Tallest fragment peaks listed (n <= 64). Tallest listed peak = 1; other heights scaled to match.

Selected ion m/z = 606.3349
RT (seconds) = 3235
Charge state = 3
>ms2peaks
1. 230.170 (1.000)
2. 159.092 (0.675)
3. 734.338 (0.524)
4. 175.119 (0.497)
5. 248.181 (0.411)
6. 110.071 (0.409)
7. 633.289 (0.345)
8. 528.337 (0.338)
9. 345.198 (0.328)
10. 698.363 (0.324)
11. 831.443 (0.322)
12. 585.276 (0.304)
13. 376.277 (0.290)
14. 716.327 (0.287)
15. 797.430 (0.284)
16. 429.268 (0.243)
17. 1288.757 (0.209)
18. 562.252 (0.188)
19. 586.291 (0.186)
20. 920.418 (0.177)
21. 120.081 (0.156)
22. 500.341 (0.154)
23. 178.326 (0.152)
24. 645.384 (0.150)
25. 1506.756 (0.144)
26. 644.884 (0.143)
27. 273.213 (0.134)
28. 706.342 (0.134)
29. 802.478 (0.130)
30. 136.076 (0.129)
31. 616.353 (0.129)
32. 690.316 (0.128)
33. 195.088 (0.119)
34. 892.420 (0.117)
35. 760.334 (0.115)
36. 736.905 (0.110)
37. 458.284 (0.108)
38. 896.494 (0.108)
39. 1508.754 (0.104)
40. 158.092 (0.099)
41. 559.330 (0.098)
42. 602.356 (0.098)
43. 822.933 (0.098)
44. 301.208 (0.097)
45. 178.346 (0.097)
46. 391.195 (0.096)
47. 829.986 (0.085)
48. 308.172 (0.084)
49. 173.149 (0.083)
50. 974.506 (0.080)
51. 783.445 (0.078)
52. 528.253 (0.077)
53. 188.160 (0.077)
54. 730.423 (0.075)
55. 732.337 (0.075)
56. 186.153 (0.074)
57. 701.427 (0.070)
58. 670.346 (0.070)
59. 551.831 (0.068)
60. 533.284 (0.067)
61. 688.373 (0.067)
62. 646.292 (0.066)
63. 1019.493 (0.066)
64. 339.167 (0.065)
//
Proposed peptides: {"(tmt)-DLTEGK(tmt)EYTFR": "near certain"}
Modified residues: a TMT 6/10/11-plex tag on the N-terminus and a TMT 6/10/11-plex tag on K6
Molecular formula: C76[13C]8H131N17[15N]2O25
Mass error: +3.1 ppm
Bond coverage: 7 of 10
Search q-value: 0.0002
Protein: Titin (TTN, Q8WZ42)
Protein positions: 20871-20881
Neutral mass: 1815.983 Da
Order not shown by the fragments: G5-K6, Y8-F10
Matched peaks: {"120.081": "imm. F", "136.076": "imm. Y", "158.092": "y1-NH3", "175.119": "y1", "230.170": "tag ion", "345.198": "b1", "458.284": "b2", "551.831": "b6 2+", "559.330": "b3", "616.353": "b7 2+", "688.373": "b4", "736.905": "y10 2+"}
Apparently also in the isolation window: (tmt)-DC(cam)GATWVVLGHSER (3+, m/z 605.97): y3 391.195, y4 528.253, b3 562.252, y5 585.276, b4 633.289, y6 698.363, b5 734.338, y7 797.430, y8 896.494, b6 920.418

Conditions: Biological source: Homo sapiens. Sample details: material: lower extremity artery. The enzyme used for digestion was trypsin. Setup: TripleTOF 5600, HCD.